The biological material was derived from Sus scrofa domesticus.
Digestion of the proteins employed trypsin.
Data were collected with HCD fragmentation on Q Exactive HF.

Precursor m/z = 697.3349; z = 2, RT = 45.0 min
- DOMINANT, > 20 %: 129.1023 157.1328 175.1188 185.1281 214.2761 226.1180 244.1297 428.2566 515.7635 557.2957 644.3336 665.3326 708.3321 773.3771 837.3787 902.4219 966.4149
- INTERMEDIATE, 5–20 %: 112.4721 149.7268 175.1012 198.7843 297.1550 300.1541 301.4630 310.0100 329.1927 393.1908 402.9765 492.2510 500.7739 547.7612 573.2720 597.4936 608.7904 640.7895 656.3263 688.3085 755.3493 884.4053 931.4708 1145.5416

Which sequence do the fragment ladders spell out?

Precursor neutral mass is 1392.655 Da (m/z 697.3349, charge state 2+).

y series, read from the C-terminus, beginning at water plus a proton (19.018):
y1 175.1188: +156.1010 = R
y3 393.1908: +218.0720 = a gap that may be A + M(+15.99), or M + S (this step gives no order)
y4 492.2510: +99.0602 = V
y6 708.3321: +216.0811 = a gap that may be D + T, or E + S (this step gives no order)
y7 837.3787: +129.0466 = E
y8 966.4149: +129.0362 = E
Step from the last y ion to MH+: 427.25 = a gap, left open

The b series is read from the N-terminus and starts from a proton (1.007):
b2 185.1281: +184.1208 = a gap that may be A + L/I (this step gives no order)
b3 300.1541: +115.0260 = D
b4 428.2566: +128.1025 = K
b5 557.2957: +129.0391 = E
b7 773.3771: +216.0814 = a gap that may be D + T, or E + S (this step gives no order)
b8 902.4219: +129.0448 = E

Between the cleavages of b 773.3771 and y 708.3321, by the precursor mass: 87.04 = S

Sequence with mass gaps: [gap 184.1208]DKEESEV[gap 218.0720]R.

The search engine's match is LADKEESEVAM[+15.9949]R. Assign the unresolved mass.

Gap 184.1208 -> LA (184.121)
Gap 218.0720 -> AM[+15.9949] (218.073)
Whole peptide: calculated 1392.655 Da, measured 1392.655.

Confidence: 0.99
Peak annotations:
- 157.13: a2
- 175.12: y1
- 185.13: b2
- 244.13: internal DK
- 300.15: b3
- 329.19: y3-CH4SO
- 393.19: y3
- 428.26: b4
- 492.25: y4
- 515.76: y9-CH4SO^2
- 547.76: y9^2
- 557.30: b5
- 608.79: y11-CH4SO^2
- 640.79: y11^2
- 644.33: y6-CH4SO
- 665.33: p-CH4SO^2
- 708.33: y6
- 755.35: b7-H2O
- 773.38: b7
- 837.38: y7
- 884.41: b8-H2O
- 902.42: b8
- 966.41: y8
- 1145.54: y10-CH4SO